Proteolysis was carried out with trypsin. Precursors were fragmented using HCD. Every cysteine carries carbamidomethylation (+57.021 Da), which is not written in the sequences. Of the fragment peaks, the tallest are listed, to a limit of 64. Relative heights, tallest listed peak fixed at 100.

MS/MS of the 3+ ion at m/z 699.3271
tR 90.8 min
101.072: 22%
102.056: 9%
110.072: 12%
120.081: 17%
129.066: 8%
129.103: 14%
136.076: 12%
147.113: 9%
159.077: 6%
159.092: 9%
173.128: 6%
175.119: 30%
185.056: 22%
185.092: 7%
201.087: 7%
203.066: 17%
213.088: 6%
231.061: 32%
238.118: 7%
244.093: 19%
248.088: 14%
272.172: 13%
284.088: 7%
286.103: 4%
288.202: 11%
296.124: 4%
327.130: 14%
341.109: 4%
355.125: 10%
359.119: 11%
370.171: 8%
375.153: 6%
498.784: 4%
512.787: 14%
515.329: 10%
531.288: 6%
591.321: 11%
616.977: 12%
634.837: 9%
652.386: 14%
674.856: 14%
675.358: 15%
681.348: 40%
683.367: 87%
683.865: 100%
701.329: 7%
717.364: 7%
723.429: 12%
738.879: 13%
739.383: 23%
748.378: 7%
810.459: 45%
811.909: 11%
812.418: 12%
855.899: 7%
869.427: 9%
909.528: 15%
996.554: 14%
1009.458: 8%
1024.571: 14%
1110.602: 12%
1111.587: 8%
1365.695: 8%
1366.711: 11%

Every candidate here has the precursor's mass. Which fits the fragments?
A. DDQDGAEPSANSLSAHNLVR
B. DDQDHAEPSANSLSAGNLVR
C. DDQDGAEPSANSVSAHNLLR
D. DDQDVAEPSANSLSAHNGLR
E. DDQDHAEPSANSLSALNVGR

Choice C (DDQDGAEPSANSVSAHNLLR). Matched b and y ion counts: 12 for A, 5 for B, 17 for C, 6 for D and 5 for E.

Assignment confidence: 0.99
Peak labels:
101.07 imm Q
102.06 imm E
110.07 imm H
129.07 GA internal
159.08 SA internal
175.12 y1
185.09 PS internal
201.09 AE internal
203.07 a2
231.06 b2
244.09 DQ internal
288.20 y2
341.11 b3-H2O
359.12 b3
370.17 PSAN internal
498.78 y9 2+
515.33 y4
591.32 y11 2+
634.84 y12 2+
652.39 y5
674.86 y13-NH3 2+
675.36 y13-NH3 2+ iso1
683.37 y13 2+
683.87 y13 2+ iso1
723.43 y6
738.88 y14-H2O 2+
739.38 y14-NH3 2+
810.46 y7
811.91 y16 2+
869.43 y17 2+
909.53 y8
996.55 y9
1110.60 y10